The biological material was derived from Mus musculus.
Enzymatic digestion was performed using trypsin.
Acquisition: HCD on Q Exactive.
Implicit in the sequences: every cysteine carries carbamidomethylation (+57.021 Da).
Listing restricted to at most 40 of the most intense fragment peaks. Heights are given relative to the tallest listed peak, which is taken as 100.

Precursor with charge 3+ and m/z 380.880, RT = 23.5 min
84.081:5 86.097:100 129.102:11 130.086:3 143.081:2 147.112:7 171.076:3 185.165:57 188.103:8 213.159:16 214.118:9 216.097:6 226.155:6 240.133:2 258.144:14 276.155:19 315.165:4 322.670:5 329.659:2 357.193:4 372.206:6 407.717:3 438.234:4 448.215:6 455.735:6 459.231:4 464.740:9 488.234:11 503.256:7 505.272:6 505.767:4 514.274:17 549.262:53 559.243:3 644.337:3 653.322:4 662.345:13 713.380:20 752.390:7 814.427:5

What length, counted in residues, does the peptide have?
10 residues in total.

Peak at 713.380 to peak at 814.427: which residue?
That is a gap of 101.047, so it matches threonine (T) (residue mass 101.048).

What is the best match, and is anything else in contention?
#1 IVNTPKPDEK - 0.99

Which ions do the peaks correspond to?
147.112	y1+
276.155	y2+
488.234	y4+
713.380	y6+
357.193	y6++
814.427	y7+
407.717	y7++
464.740	y8++
514.274	y9++
213.159	b2+
129.102	y1-H2O+
130.086	y1-NH3+
258.144	y2-H2O+
455.735	y8-H2O++
505.272	y9-H2O++
185.165	a2+
188.103	NT-CO internal
214.118	VN internal
216.097	NT internal
226.155	PK internal
315.165	VNT internal
438.234	PKPD internal
84.081	Imm-K-NH3
86.097	Imm-L/I

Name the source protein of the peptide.
Alpha-actinin-3 (Actn3, O88990), residues 240 to 249.

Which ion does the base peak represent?
m/z 86.097, ion Imm-L/I, the immonium ion of leucine or isoleucine.

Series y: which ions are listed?
y1, y2, y4, y6, y7, y8 and y9.

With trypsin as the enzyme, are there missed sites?
There are none.